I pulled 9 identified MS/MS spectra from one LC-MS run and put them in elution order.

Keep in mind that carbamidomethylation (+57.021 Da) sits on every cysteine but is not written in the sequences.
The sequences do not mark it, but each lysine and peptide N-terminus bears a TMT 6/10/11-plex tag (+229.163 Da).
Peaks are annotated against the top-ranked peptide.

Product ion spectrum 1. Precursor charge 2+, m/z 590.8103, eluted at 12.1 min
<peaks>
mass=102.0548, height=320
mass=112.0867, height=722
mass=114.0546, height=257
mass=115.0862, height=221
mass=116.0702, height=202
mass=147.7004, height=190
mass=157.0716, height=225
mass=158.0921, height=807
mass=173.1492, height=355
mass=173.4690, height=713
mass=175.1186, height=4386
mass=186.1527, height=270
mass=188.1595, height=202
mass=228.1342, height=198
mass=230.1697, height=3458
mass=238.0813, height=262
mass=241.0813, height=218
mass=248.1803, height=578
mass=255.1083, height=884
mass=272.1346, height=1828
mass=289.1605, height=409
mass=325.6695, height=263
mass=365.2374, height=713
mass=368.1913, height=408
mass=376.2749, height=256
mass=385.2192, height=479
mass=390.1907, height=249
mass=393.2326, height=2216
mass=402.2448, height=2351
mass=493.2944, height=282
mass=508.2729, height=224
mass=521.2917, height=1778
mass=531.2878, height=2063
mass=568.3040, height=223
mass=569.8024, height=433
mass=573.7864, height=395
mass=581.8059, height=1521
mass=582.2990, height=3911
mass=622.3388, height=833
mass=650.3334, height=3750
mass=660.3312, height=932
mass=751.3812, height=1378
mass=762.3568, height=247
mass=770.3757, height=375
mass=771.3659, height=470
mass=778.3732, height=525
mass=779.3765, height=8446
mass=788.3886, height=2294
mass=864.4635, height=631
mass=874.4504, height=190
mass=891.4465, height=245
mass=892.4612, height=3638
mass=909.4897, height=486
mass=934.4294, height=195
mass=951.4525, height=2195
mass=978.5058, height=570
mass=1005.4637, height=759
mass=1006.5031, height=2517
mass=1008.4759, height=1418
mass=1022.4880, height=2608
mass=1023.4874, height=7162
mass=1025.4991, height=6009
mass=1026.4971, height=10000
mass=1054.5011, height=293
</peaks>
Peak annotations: y1 (175.1186), y2 (289.1605), y3 (402.2448), y4 (531.2878), y5 (660.3312), y6 (788.3886), b1 (393.2326), b2 (521.2917), b3 (650.3334), b4 (779.3765), b5 (892.4612), b6 (1006.5031), y1-NH3 (158.0921), y2-NH3 (272.1346), y3-NH3 (385.2192), y6-H2O (770.3757), y6-NH3 (771.3659), b4-NH3 (762.3568), b5-H2O (874.4504), a1 (365.2374), a2 (493.2944), a3 (622.3388), a4 (751.3812), a5 (864.4635), a6 (978.5058), precursor-H2O++ (581.8059), precursor-NH3++ (582.2990), internal LN (228.1342), imm(E) (102.0548), imm(R-NH3) (112.0867), tag ion (230.1697)
Putative IDs:
1) YQEELNR (99%)
Modified residues: only the fixed ones
Precursor error: -2.2 ppm
Protein's organism: Chaetomium thermophilum

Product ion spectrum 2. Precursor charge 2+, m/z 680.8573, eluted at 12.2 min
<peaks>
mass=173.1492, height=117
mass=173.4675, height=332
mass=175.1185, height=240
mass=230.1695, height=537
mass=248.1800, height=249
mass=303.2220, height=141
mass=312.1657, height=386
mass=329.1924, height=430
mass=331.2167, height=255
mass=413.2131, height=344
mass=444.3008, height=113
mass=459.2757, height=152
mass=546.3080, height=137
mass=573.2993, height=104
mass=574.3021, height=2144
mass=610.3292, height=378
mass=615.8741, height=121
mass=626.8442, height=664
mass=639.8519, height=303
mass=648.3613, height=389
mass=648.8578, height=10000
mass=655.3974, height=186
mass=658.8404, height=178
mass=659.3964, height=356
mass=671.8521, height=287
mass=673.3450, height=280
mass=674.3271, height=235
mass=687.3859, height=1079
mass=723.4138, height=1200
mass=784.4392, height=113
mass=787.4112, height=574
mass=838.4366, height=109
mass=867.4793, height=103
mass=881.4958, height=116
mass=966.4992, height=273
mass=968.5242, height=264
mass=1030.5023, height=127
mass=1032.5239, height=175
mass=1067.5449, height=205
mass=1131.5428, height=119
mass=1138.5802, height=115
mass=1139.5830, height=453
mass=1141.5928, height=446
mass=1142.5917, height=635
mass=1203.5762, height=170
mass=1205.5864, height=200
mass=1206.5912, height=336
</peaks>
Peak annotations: y1 (175.1185), y3 (329.1924), y6 (674.3271), y7 (787.4112), y10 (1030.5023), b1 (331.2167), b3 (459.2757), b4 (574.3021), b5 (687.3859), b6 (784.4392), b8 (1032.5239), y3-NH3 (312.1657), y4-NH3 (413.2131), y6-CH4SO (610.3292), y7-CH4SO (723.4138), y8-CH4SO (838.4366), y10-CH4SO (966.4992), b7-CH4SO (867.4793), b8-CH4SO (968.5242), a1 (303.2220), a4 (546.3080), precursor-CH4SO++ (648.8578), precursor-H2O++ (671.8521), tag ion (230.1695)
Putative IDs:
1) TGADIPM(ox)TPGR (99%)
Modified residues: oxidation on M7
Precursor error: -1.4 ppm
Protein's organism: Chaetomium thermophilum

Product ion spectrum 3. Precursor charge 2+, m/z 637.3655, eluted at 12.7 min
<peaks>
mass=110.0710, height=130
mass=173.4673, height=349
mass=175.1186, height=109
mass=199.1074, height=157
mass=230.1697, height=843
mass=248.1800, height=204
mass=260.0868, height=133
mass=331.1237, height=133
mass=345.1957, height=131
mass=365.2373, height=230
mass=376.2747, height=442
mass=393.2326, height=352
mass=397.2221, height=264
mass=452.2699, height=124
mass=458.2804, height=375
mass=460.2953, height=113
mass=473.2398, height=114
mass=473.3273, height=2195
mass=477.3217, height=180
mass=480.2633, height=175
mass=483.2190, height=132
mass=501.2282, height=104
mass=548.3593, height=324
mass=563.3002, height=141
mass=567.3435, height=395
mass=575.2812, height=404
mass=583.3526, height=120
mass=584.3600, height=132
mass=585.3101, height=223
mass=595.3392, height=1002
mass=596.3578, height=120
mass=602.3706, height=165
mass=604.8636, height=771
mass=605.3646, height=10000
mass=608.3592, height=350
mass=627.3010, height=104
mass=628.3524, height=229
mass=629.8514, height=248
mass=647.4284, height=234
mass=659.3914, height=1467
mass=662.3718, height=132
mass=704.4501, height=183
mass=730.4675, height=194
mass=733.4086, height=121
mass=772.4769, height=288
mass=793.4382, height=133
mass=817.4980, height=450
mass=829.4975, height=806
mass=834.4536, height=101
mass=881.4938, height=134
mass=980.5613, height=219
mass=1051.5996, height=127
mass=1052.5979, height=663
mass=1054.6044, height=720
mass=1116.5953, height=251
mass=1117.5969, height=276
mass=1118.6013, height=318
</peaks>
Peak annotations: y1 (376.2747), y2 (477.3217), y3 (548.3593), y4 (647.4284), y6 (881.4938), b1 (393.2326), b2 (480.2633), b3 (627.3010), y2-NH3 (460.2953), y5-CH4SO (730.4675), y6-CH4SO (817.4980), b3-CH4SO (563.3002), b4-CH4SO (662.3718), b5-CH4SO (733.4086), b6-CH4SO (834.4536), a1 (365.2373), a2 (452.2699), precursor-CH4SO++ (605.3646), precursor-H2O++ (628.3524), tag ion (230.1697)
Putative IDs:
1) YSM(ox)VATK (90%)
Modified residues: oxidation on M3
Precursor error: +0.9 ppm
Protein's organism: Chaetomium thermophilum

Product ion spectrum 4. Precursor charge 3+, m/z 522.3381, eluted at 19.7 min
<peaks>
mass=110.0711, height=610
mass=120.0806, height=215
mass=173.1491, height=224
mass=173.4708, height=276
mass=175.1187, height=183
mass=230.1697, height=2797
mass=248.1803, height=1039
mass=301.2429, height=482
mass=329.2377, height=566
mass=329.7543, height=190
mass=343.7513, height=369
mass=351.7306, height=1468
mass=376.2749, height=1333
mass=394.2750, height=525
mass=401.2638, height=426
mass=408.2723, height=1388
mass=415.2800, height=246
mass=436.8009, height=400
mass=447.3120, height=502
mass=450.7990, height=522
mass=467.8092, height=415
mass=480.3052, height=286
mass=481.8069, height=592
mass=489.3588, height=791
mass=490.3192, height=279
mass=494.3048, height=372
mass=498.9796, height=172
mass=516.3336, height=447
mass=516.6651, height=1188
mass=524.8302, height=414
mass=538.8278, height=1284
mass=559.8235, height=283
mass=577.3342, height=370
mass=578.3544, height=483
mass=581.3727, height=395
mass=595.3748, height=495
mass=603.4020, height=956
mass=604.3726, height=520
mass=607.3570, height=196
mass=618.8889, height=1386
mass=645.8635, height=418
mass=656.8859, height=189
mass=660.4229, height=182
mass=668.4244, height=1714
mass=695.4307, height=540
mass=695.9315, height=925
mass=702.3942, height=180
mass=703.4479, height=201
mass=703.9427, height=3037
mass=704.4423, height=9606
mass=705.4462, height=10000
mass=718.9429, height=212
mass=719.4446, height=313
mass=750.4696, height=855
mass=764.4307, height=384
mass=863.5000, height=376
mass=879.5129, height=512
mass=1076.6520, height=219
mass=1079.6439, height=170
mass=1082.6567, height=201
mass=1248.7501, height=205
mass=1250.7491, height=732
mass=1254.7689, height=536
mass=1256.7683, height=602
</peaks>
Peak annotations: y1 (376.2749), y2 (489.3588), y3 (603.4020), y4 (750.4696), y5 (879.5129), y6++ (618.8889), b1 (329.2377), b2++ (343.7513), b3++ (408.2723), b4++ (481.8069), b5 (1076.6520), b5++ (538.8278), b6++ (595.3748), a1 (301.2429), precursor-H2O+++ (516.3336), precursor-NH3+++ (516.6651), imm(F) (120.0806), tag ion (230.1697)
Putative IDs:
1) VKEFNLK (99%)
Modified residues: only the fixed ones
Precursor error: -2.1 ppm
Protein's organism: Chaetomium thermophilum

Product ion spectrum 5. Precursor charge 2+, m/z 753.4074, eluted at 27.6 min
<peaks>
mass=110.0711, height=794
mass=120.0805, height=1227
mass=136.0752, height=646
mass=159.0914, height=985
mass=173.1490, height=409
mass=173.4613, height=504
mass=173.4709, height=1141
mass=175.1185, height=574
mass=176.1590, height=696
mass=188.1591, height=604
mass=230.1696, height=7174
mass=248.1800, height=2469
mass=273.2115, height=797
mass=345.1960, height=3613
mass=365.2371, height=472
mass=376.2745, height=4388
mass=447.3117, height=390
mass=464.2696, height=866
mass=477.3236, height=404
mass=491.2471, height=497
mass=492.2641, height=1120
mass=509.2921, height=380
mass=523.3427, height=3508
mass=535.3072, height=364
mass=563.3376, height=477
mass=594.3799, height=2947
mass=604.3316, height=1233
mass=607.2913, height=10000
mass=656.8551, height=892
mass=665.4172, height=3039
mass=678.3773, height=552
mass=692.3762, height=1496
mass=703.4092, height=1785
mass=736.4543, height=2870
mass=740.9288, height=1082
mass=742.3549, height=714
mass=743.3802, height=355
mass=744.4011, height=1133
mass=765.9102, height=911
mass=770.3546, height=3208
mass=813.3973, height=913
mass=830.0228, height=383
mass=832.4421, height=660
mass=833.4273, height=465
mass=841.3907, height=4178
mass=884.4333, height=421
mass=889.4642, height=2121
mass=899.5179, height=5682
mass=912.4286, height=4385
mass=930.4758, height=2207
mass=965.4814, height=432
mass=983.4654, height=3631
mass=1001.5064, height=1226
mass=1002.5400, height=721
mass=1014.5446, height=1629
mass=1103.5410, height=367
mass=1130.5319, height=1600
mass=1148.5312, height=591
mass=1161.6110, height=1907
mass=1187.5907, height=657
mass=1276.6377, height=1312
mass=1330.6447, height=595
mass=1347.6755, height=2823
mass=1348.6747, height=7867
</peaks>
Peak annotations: y1 (376.2745), y2 (523.3427), y3 (594.3799), y4 (665.4172), y5 (736.4543), y6 (899.5179), y7 (1014.5446), y8 (1161.6110), b1 (345.1960), b2 (492.2641), b3 (607.2913), b4 (770.3546), b5 (841.3907), b6 (912.4286), b7 (983.4654), b8 (1130.5319), a2 (464.2696), a4 (742.3549), a5 (813.3973), a6 (884.4333), precursor-H2O++ (744.4011), imm(F) (120.0805), imm(Y) (136.0752), tag ion (230.1696)
Putative IDs:
1) DFDYAAAFK (99%)
Modified residues: only the fixed ones
Precursor error: +2.3 ppm
Protein's organism: Chaetomium thermophilum

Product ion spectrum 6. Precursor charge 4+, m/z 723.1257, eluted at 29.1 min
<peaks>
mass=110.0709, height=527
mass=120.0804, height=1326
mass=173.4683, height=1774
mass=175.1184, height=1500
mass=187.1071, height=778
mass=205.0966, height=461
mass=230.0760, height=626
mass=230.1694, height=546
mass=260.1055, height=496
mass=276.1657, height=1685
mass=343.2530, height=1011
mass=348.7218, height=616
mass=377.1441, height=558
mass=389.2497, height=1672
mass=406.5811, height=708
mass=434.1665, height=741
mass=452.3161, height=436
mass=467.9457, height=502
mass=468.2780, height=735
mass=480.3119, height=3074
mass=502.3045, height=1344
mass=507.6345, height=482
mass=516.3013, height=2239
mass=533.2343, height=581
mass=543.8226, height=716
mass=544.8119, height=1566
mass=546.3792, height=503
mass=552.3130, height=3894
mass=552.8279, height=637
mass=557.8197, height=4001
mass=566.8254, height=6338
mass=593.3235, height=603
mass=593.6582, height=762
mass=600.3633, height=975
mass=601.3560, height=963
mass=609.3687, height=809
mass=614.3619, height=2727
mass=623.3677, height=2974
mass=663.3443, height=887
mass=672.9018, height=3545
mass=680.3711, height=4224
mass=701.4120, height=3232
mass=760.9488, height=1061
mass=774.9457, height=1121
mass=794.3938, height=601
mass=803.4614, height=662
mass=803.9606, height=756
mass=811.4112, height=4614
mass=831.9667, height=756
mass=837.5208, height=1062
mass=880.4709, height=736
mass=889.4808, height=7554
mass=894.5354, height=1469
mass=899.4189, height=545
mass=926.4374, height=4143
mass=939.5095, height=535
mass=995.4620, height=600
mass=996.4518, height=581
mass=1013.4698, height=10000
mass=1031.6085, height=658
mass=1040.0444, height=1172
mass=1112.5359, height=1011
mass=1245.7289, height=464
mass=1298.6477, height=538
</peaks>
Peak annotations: y1 (175.1184), y2 (276.1657), y3 (389.2497), y4 (552.3130), y5 (680.3711), y6 (811.4112), y7 (926.4374), y8 (1013.4698), y9 (1112.5359), b1 (343.2530), b2 (480.3119), b5 (837.5208), b6 (894.5354), b7++ (516.3013), b8++ (566.8254), b9 (1245.7289), b9++ (623.3677), b10++ (672.9018), b11++ (701.4120), b11+++ (467.9457), b12++ (774.9457), b13++ (803.4614), b14++ (831.9667), b15++ (889.4808), b15+++ (593.3235), b18++ (1040.0444), y5-NH3 (663.3443), y8-H2O (995.4620), y8-NH3 (996.4518), b8-H2O++ (557.8197), b9-H2O++ (614.3619), b15-H2O++ (880.4709), a2 (452.3161), internal VS (187.1071), internal GF (205.0966), internal GGD (230.0760), internal MQ (260.1055), internal FGGD (377.1441), imm(H) (110.0709), imm(F) (120.0804), tag ion (230.1694), b11+++ isotope (468.2780), b15+++ isotope (593.6582), b13++ isotope (803.9606)
Putative IDs:
1) LHPFLGHTIVGFGGDVSDMQYLTR (99%)
Modified residues: only the fixed ones
Precursor error: -3.8 ppm
Protein's organism: Chaetomium thermophilum

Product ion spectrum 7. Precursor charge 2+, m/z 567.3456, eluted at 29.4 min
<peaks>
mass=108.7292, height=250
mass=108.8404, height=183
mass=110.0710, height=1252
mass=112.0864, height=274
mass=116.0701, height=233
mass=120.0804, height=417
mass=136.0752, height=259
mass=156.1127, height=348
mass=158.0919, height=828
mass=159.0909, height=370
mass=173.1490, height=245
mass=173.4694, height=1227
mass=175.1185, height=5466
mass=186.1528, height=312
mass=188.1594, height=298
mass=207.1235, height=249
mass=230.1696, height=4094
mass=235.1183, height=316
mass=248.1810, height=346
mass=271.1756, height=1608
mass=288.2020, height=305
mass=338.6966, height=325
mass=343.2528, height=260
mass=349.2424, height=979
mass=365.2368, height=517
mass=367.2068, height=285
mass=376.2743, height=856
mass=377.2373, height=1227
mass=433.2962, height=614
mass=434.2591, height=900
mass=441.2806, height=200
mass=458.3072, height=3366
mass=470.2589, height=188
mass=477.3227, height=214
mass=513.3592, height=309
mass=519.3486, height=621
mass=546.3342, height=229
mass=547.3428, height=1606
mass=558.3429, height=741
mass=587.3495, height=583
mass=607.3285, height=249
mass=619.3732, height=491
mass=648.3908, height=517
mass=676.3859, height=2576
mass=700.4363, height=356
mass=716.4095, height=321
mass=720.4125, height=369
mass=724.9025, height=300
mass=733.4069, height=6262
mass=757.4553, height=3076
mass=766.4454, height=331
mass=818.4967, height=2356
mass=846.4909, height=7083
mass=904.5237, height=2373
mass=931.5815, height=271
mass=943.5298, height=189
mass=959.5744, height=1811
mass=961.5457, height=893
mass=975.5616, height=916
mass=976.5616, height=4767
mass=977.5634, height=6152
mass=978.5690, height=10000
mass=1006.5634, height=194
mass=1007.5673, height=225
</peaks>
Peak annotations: y1 (175.1185), y2 (288.2020), y4 (458.3072), y5 (587.3495), y6 (700.4363), y7 (757.4553), b1 (377.2373), b2 (434.2591), b3 (547.3428), b4 (676.3859), b5 (733.4069), b6 (846.4909), b7 (959.5744), y1-NH3 (158.0919), y2-NH3 (271.1756), y4-NH3 (441.2806), a1 (349.2424), a3 (519.3486), a4 (648.3908), a6 (818.4967), a7 (931.5815), precursor-H2O++ (558.3429), imm(R-NH3) (112.0864), imm(F) (120.0804), tag ion (230.1696)
Putative IDs:
1) FGIEGLIR (99%)
Modified residues: only the fixed ones
Precursor error: -3.6 ppm
Protein's organism: Chaetomium thermophilum

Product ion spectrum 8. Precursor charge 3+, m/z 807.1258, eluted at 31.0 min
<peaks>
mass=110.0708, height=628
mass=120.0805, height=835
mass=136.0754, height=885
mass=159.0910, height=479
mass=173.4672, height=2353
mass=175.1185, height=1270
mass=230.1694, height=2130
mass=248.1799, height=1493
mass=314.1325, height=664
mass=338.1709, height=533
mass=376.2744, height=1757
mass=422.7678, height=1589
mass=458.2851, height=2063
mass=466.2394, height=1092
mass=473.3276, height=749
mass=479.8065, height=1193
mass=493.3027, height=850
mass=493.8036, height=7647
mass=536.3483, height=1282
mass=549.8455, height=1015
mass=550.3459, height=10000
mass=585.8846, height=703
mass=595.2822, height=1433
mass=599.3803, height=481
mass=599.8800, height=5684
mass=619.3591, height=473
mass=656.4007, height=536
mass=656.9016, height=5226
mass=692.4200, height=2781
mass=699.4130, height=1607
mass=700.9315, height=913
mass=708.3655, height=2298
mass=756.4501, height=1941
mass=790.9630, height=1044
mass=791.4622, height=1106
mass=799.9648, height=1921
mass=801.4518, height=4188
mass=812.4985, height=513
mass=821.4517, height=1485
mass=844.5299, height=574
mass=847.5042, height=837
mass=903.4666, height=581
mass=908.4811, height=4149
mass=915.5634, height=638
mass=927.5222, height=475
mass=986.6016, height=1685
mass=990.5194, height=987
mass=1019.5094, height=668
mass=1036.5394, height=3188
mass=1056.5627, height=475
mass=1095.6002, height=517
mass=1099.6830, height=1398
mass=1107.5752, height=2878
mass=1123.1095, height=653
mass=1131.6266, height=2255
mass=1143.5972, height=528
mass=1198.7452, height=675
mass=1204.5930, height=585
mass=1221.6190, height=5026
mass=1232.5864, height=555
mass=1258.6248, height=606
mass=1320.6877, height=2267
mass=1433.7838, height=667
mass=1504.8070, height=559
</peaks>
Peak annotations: y1 (175.1185), y3 (466.2394), y4 (595.2822), y5 (708.3655), y6 (821.4517), y7 (908.4811), y8 (1036.5394), y9 (1107.5752), y10 (1221.6190), y11 (1320.6877), y12 (1433.7838), y13 (1504.8070), b4 (844.5299), b4++ (422.7678), b5 (915.5634), b5++ (458.2851), b6 (986.6016), b6++ (493.8036), b7 (1099.6830), b7++ (550.3459), b8 (1198.7452), b8++ (599.8800), b9++ (656.9016), b10++ (692.4200), b11++ (756.4501), b12++ (799.9648), y8-NH3 (1019.5094), y10-NH3 (1204.5930), b12-H2O++ (790.9630), b13-H2O++ (847.5042), precursor-NH3+++ (801.4518), imm(Y) (136.0754), tag ion (230.1694), b12-H2O++ isotope (791.4622)
Putative IDs:
1) GKAEAALVNAQSILEQYR (99%)
Modified residues: only the fixed ones
Precursor error: -3.3 ppm
Protein's organism: Chaetomium thermophilum

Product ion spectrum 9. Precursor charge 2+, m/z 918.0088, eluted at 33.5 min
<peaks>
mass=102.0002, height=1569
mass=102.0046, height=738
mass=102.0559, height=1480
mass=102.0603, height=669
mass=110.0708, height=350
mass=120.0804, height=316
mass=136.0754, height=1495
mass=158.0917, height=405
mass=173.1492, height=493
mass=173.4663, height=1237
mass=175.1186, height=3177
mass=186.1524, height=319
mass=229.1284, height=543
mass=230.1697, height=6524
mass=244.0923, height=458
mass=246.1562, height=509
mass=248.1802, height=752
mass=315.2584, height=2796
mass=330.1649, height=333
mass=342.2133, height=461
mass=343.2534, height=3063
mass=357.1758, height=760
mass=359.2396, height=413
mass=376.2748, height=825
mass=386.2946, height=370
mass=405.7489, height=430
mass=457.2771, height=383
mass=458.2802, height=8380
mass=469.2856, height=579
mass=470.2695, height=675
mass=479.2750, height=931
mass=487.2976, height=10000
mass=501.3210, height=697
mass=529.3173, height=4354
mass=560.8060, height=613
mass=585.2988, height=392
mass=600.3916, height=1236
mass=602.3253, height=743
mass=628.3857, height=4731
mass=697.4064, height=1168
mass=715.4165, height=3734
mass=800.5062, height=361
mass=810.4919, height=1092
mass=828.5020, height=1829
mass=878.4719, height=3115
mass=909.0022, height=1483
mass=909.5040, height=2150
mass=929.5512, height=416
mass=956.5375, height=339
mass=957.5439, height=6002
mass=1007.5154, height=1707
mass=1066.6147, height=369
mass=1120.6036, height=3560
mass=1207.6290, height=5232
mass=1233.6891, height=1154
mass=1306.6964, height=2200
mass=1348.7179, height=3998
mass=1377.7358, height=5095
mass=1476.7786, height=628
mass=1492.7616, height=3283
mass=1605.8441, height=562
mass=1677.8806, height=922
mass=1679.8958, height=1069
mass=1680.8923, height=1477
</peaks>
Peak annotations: y1 (175.1186), y2 (246.1562), y3 (359.2396), y4 (487.2976), y5 (602.3253), y7 (878.4719), y8 (1007.5154), y9++ (560.8060), y10 (1207.6290), y11 (1306.6964), y12 (1377.7358), y13 (1492.7616), b1 (343.2534), b2 (458.2802), b3 (529.3173), b4 (628.3857), b5 (715.4165), b6 (828.5020), b7 (957.5439), b8 (1120.6036), b9 (1233.6891), b10 (1348.7179), b11 (1476.7786), y1-NH3 (158.0917), y2-NH3 (229.1284), y3-NH3 (342.2133), y4-H2O (469.2856), y4-NH3 (470.2695), y5-NH3 (585.2988), b5-H2O (697.4064), b6-H2O (810.4919), a1 (315.2584), a3 (501.3210), a4 (600.3916), a6 (800.5062), a7 (929.5512), precursor-H2O++ (909.0022), internal DQ (244.0923), internal SIE (330.1649), internal LDQ (357.1758), imm(E) (102.0559), imm(Y) (136.0754), tag ion (230.1697), precursor-H2O++ isotope (909.5040)
Putative IDs:
1) IDAVSIEYLDQLAR (99%)
Modified residues: only the fixed ones
Precursor error: -0.5 ppm
Protein's organism: Chaetomium thermophilum

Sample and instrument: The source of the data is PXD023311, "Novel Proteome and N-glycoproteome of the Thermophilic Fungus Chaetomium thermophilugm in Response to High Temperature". The sample material stems from Thermochaetoides thermophila. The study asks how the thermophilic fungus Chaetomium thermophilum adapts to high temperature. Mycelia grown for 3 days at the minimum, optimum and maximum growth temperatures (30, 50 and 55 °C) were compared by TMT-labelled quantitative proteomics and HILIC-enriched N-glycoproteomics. Experimental condition: strain: CGMCC 3.17990; material: mycelium; medium: CCM medium; time: 3 days growth; temperature: 30, 50 and 55 °C mixed in one TMT set; fraction: 3. Enzyme used for proteolysis: trypsin. The measurements used Q Exactive Plus as the mass spectrometer and HCD for fragmentation.